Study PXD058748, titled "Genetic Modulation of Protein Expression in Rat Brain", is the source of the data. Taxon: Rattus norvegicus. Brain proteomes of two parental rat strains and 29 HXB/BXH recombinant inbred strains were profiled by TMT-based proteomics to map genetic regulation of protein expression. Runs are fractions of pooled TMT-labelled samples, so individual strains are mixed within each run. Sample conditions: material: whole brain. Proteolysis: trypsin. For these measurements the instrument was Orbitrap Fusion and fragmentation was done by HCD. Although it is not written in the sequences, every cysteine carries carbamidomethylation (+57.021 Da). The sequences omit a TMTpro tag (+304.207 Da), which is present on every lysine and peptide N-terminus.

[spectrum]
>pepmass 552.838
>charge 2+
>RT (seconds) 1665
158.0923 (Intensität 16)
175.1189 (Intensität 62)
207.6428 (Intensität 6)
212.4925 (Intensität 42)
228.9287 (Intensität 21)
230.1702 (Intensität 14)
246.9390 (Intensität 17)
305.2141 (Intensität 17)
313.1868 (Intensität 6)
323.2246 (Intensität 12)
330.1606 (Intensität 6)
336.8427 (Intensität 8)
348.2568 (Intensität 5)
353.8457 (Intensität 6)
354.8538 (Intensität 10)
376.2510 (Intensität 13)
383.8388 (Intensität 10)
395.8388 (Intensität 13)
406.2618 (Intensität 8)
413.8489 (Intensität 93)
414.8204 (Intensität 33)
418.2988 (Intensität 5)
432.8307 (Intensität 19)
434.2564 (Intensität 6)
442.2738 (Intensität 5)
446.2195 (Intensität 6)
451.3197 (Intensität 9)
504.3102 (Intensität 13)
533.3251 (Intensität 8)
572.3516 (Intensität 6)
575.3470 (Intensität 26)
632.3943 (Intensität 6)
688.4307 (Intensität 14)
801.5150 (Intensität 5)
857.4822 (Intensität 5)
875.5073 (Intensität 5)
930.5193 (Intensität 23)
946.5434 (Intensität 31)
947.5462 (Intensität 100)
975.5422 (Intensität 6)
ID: AQALLER - confident
Theoretical neutral mass: 1103.6623 Da
Matched intensity: 25%
Residues the ladder does not order: none
Peaks accounted for:
158.0923,y1-NH3
175.1189,y1
305.2141,intact tag
313.1868,int. QAL
348.2568,a1
376.2510,b1
504.3102,b2
575.3470,b3
688.4307,b4
801.5150,b5